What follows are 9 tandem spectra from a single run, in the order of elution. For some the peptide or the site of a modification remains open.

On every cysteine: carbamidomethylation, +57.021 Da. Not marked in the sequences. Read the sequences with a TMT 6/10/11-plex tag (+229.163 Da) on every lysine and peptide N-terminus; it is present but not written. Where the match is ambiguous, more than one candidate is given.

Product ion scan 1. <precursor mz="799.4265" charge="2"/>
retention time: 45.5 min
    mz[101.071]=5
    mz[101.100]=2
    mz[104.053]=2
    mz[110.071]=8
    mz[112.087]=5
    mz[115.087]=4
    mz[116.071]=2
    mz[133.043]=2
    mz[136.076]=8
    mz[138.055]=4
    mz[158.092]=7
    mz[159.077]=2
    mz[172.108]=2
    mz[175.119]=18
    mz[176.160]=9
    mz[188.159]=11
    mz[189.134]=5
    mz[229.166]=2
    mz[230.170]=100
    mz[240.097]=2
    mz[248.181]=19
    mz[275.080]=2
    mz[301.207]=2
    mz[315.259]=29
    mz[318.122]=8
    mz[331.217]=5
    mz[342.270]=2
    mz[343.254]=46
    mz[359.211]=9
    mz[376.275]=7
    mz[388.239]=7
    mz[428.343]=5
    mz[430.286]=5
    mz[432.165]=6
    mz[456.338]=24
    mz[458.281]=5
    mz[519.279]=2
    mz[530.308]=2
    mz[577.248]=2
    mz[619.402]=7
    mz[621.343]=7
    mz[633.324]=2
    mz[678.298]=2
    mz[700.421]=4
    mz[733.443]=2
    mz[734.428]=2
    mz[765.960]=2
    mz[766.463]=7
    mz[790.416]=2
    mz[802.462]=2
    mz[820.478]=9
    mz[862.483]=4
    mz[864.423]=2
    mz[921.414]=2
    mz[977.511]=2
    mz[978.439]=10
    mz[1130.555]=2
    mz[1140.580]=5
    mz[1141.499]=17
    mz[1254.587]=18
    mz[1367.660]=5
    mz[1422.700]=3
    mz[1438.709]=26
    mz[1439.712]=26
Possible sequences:
  IIYGGSVTGANCR selected as M+1 99%
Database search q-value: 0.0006
Labelled peaks: tag ion 230.170, b1 343.254, a1 315.259, b2 456.338, y1 175.119, y12 1254.587, y11 1141.499, y10 978.439, b6 820.478, imm(Y) 136.076, y2-NH3 318.122, b3 619.402, y1-NH3 158.092, y3-NH3 432.165, a2 428.343, imm(R-NH3) 112.087, y5 577.248, internal TG 159.077, imm(C(cam)) 133.043, b5 733.443, y9 921.414, y6 678.298, internal NC 275.080, b6-H2O 802.462

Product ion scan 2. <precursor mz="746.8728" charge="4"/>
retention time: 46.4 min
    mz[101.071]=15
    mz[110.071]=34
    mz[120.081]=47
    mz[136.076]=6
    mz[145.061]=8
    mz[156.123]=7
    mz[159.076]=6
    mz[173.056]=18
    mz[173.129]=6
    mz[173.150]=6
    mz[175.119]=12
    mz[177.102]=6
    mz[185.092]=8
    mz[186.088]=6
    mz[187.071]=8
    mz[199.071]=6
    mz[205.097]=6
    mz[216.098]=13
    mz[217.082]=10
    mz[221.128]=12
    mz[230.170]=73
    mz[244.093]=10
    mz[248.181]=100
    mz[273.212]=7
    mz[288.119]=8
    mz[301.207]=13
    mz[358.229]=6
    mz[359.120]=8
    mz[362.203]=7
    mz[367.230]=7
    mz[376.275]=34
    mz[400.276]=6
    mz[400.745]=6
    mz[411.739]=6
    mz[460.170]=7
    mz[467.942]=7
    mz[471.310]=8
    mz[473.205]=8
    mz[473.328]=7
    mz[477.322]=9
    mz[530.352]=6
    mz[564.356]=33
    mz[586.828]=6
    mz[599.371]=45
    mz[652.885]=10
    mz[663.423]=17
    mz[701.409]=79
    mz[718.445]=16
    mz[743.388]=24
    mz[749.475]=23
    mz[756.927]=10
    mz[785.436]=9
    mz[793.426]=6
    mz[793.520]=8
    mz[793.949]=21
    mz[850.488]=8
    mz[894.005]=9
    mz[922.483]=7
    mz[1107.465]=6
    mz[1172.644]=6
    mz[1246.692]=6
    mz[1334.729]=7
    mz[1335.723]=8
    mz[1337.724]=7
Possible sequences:
  GDADTFGFGGGSQSLGQPSTSHVSTK selected as M+1 45%
  GDADTFGFGGGSQ(+0.98)SLGQPSTSHVSTK 5%
  GDADTFGFGGGSQSLGQ(+0.98)PSTSHVSTK 5%
  other 45%
A deamidated peptide is hard to tell from a heavier isotope of the unmodified one.
Labelled peaks for the leading candidate: tag ion 230.170, imm(F) 120.081, imm(H) 110.071, y1 376.275, y3 564.356, y4 663.423, imm(Q) 101.071, y2 477.322, internal ADT 288.119, y9++ 586.828, y5++ 400.745, y9 1172.644

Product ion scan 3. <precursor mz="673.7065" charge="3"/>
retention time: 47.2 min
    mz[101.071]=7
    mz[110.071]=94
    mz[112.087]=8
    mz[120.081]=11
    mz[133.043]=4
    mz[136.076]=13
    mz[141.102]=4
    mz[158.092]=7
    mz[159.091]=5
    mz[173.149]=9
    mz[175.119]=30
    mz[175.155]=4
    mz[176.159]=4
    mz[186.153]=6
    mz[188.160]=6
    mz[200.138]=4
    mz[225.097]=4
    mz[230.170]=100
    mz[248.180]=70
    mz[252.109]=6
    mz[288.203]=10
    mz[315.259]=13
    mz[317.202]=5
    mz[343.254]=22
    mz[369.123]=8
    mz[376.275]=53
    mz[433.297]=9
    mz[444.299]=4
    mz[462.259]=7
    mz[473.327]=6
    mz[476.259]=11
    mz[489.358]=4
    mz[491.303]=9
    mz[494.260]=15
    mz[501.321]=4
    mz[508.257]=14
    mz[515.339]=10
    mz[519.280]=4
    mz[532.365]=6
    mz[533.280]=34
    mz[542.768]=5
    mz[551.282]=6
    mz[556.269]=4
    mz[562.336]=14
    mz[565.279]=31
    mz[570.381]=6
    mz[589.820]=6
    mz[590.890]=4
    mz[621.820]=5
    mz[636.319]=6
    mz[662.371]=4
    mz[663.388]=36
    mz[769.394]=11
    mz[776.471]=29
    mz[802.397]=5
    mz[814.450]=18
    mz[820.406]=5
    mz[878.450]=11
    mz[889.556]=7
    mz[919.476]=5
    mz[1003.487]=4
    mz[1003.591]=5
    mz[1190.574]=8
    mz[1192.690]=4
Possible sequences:
  ITAM(+15.99)TDHNILTADK selected as M+1 99%
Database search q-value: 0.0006
Labelled peaks: tag ion 230.170, imm(H) 110.071, y1 376.275, y4 663.388, b8++ 565.279, y5 776.471, b1 343.254, b6-CH4SO 814.450, b7++ 508.257, y3 562.336, a1 315.259, b6 878.450, b3 515.339, y2 491.303, y6 889.556, internal HN 252.109, b9++ 621.820, y7 1003.591, b4 662.371, b8-H2O++ 556.269, b2 444.299

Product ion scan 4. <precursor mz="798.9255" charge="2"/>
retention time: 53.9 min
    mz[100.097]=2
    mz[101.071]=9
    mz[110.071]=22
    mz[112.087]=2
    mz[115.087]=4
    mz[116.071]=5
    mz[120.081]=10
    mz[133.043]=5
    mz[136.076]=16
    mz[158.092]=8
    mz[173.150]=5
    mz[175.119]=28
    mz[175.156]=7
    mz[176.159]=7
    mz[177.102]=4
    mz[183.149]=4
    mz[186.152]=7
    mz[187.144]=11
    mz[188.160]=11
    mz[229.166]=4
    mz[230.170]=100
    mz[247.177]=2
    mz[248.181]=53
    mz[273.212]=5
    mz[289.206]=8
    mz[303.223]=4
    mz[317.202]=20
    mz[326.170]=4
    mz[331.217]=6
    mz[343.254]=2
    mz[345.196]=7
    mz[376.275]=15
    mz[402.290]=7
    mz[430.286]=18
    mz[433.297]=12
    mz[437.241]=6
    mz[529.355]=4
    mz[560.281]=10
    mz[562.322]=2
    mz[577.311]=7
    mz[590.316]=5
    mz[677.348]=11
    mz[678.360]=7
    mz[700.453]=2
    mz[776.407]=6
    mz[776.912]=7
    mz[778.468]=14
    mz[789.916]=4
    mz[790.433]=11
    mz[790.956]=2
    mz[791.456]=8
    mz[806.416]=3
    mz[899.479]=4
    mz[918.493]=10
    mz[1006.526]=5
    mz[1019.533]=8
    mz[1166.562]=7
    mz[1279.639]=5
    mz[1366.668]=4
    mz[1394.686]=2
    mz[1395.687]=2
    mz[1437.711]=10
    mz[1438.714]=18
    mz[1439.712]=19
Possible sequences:
  SICSLQTPTGFR selected as M+1 99%
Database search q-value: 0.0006
Labelled peaks: tag ion 230.170, y1 175.119, b1 317.202, b2 430.286, b4 677.348, b5 790.433, imm(F) 120.081, b6 918.493, y5-NH3 560.281, imm(Q) 101.071, a1 289.206, y1-NH3 158.092, b7 1019.533, y10 1166.562, y5 577.311, a2 402.290, y6 678.360, b3 590.316, y9 1006.526, imm(C(cam)) 133.043, y11 1279.639, prec-NH3++ 789.916, y7 806.416, imm(R-NH3) 112.087, a3 562.322

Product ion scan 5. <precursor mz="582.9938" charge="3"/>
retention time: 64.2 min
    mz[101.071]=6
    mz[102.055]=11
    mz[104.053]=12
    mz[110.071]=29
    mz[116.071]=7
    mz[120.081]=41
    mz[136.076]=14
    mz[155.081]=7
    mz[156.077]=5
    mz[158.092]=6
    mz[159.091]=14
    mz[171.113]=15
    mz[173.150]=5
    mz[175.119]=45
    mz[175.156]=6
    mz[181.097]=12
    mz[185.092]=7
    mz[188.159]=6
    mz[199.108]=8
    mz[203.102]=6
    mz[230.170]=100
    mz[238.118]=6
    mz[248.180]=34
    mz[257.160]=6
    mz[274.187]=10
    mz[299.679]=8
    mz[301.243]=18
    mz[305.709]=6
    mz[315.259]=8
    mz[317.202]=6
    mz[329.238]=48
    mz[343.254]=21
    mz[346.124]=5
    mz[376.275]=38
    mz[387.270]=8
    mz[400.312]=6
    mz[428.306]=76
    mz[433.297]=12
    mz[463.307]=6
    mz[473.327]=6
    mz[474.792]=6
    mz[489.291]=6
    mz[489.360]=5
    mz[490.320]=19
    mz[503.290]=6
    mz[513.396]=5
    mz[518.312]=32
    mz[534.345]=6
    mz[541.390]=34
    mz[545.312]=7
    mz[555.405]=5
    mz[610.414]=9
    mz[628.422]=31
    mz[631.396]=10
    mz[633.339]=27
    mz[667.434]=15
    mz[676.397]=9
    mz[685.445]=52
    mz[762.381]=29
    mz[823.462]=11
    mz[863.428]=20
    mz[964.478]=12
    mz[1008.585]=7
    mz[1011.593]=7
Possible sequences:
  VVISGPTTEDMLVR selected as M+1 99%
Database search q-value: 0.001
Labelled peaks: tag ion 230.170, b2 428.306, b5 685.445, b1 329.238, y1 175.119, b3 541.390, y4 518.312, b4 628.422, y6 762.381, y5 633.339, y7 863.428, a1 301.243, b5-H2O 667.434, internal PT-CO 171.113, y8 964.478, imm(M) 104.053, internal PT-H2O 181.097, imm(E) 102.055, y2 274.187, b4-H2O 610.414, y3 387.270, internal PT 199.108, internal TT-H2O 185.092, internal GP 155.081, y2-NH3 257.160, internal TT 203.102, a2 400.312, y1-NH3 158.092, a3 513.396, internal TED 346.124

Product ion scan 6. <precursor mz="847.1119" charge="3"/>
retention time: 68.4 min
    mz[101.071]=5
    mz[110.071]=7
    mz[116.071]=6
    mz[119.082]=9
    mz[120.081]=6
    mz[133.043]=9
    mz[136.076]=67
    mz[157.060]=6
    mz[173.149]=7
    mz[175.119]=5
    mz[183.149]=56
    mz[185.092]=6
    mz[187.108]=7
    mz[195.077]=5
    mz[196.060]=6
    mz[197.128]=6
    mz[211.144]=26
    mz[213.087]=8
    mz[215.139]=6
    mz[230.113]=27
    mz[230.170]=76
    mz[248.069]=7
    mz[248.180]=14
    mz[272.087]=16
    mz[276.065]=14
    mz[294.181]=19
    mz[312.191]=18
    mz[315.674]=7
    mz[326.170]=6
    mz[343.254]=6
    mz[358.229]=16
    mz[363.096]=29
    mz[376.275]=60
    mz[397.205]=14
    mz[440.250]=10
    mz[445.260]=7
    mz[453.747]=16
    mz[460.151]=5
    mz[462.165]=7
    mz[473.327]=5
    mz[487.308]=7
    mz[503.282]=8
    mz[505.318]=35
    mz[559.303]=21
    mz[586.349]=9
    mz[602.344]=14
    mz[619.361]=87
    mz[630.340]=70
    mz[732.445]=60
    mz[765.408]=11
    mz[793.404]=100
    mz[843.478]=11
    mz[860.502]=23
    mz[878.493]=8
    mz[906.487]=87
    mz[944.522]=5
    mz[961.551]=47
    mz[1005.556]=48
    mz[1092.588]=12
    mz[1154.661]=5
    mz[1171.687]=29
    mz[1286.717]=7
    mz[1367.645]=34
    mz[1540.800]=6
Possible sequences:
  QSNAYLVSCDPITQLNEK selected as M+1 99%
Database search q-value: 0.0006
Labelled peaks: b5 793.404, b6 906.487, y3 619.361, tag ion 230.170, b4 630.340, imm(Y) 136.076, y4 732.445, y1 376.275, internal PI-CO 183.149, b7 1005.556, y6 961.551, y2 505.318, b10 1367.645, internal SCD 363.096, y8 1171.687, internal TQ 230.113, internal PI 211.144, y5 860.502, b3 559.303, internal PIT-H2O 294.181, internal PIT 312.191, b1 358.229, a4 602.344, internal CD 276.065, b8 1092.588, y5-NH3 843.478, a5 765.408, internal PITQ 440.250, y8++ 586.349, imm(C(cam)) 133.043, a6 878.493, internal DP 213.087, internal VS 187.108, internal SC 248.069, y2-H2O 487.308, internal VSCD 462.165, y9 1286.717, b2 445.260, internal DPI 326.170, internal IT 215.139, internal DP-CO 185.092, internal IT-H2O 197.128, y6-NH3 944.522, imm(Q) 101.071, y8-NH3 1154.661, internal SCDP 460.151

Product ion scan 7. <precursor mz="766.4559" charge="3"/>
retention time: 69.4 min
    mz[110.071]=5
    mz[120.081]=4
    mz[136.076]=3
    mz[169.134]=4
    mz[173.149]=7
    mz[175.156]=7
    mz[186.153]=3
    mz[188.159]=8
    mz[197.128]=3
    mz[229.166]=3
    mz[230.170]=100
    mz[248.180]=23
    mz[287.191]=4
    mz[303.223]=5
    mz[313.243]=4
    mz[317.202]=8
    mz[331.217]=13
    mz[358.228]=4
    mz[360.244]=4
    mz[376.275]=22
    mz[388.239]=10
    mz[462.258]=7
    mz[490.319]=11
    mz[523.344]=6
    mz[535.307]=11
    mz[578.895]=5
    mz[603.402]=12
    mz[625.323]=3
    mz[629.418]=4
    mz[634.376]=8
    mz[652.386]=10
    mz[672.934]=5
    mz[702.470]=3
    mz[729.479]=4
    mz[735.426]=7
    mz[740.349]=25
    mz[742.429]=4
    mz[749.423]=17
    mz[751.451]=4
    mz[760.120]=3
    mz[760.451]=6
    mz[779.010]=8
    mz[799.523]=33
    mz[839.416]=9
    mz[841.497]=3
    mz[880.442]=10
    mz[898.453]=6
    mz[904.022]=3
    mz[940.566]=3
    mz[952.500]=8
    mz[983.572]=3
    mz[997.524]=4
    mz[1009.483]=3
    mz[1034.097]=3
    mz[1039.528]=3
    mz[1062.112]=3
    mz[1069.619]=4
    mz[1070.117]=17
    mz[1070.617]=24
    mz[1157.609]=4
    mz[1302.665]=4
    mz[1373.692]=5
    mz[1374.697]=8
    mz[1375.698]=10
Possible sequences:
  TMYDVLSTKPVLNK selected as M+1 99%
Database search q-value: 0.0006
Labelled peaks: tag ion 230.170, y5 799.523, b4 740.349, y1 376.275, b9++ 749.423, b1 331.217, y3 603.402, y2 490.319, b5 839.416, y10++ 779.010, b6 952.500, b2 462.258, prec-NH3+++ 760.451, a1 303.223, y8++ 672.934, y6++ 578.895, y7++ 629.418, y9++ 729.479, imm(Y) 136.076, y13++ 983.572, b12++ 904.022, prec-H2O+++ 760.120, b3 625.323, b7 1039.528, y4 702.470

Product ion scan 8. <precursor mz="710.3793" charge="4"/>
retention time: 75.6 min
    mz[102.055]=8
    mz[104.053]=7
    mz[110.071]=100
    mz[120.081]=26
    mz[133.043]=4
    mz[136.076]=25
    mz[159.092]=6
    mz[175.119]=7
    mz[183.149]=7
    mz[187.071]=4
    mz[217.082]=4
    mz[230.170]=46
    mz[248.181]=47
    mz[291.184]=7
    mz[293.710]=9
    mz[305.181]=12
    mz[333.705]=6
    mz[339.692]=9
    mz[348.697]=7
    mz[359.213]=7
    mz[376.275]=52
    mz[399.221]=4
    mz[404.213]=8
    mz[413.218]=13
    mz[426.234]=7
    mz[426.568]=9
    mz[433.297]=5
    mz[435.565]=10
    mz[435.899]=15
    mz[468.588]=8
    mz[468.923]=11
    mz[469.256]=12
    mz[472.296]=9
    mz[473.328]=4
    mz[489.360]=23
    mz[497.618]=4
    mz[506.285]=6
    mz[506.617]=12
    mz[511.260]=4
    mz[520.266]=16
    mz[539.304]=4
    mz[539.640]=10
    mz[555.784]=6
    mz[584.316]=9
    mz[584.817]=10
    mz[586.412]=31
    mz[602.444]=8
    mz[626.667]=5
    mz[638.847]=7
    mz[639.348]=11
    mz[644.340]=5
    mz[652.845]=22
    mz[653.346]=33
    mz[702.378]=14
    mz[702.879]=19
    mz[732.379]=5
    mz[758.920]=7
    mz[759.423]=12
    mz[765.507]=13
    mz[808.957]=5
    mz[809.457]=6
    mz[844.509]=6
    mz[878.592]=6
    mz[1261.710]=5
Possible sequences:
  ELHSEVDAAFSYENHLYLIK selected as M+2 95%
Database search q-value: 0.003
Labelled peaks: imm(H) 110.071, y1 376.275, tag ion 230.170, imm(F) 120.081, imm(Y) 136.076, y2 489.360, b7++ 520.266, y4 765.507, b5++ 413.218, b3++ 305.181, b2 472.296, b4-H2O++ 339.692, b5-H2O++ 404.213, y3 602.444, imm(E) 102.055, b4++ 348.697, b1 359.213, b8++ 555.784, y5 878.592, internal SE 217.082, b7-H2O++ 511.260, internal DA 187.071

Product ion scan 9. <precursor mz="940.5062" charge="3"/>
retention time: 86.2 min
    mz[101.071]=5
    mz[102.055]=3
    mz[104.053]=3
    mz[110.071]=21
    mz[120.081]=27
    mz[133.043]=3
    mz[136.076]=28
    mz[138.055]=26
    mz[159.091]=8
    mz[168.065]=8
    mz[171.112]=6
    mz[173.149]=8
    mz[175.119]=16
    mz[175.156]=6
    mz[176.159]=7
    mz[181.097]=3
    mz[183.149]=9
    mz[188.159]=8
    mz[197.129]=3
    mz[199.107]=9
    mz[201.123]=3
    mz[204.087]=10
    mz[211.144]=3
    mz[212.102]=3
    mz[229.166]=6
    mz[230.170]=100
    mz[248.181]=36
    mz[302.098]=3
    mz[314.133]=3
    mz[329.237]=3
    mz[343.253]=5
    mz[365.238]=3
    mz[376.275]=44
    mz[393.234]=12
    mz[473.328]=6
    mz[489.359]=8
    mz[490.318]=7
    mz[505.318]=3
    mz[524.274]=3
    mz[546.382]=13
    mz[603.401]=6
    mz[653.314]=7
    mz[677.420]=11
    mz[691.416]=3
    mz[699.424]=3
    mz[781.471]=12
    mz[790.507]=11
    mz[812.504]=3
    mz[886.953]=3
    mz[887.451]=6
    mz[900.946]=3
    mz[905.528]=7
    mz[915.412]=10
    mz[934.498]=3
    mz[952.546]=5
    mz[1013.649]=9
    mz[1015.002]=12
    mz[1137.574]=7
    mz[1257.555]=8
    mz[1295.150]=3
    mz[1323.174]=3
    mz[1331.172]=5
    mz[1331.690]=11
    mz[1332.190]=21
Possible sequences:
  YMEFDLNDKGEIDIMGLK selected as M+1 99%
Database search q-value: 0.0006
Labelled peaks: tag ion 230.170, y1 376.275, imm(Y) 136.076, imm(F) 120.081, y3 546.382, y10++ 781.471, b1 393.234, b13++ 1015.002, y5 790.507, y4 677.420, b5 915.412, y2 489.359, b8 1257.555, y6 905.528, b3 653.314, y13++ 952.546, b11++ 900.946, b2 524.274, a1 365.238, prec-NH3+++ 934.498, imm(M) 104.053, imm(E) 102.055

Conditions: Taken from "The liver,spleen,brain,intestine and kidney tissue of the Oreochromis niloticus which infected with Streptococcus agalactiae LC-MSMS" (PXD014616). The sample derives from Oreochromis niloticus niloticus. Sample conditions: fraction: 10. Digest: trypsin. Note that the data were acquired on Q Exactive with HCD fragmentation.